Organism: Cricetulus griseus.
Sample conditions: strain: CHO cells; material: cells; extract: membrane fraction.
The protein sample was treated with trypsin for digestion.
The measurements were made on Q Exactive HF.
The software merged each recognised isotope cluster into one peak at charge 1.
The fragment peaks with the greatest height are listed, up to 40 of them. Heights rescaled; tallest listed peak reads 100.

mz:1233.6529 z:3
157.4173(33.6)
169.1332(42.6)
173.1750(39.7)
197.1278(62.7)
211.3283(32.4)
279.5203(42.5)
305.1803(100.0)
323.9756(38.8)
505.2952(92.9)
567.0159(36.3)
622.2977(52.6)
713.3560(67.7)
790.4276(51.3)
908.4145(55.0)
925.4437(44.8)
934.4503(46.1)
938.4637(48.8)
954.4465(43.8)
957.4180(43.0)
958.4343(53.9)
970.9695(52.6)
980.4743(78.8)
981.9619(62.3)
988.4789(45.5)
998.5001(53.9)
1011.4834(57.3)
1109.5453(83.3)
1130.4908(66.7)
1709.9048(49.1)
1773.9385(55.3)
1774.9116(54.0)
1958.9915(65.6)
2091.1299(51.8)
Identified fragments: 305.1803 y3; 505.2952 y5; 790.4276 y8; 1109.5453 y11; 1773.9385 y17; 958.4343 b10
Match: DGPSAGC[Carbamidomethyl]TIVTALLSLALGQPVLQNLAM[Oxidation]TGEVSLTGK
Confidence: low
Precursor neutral mass: 3697.937 Da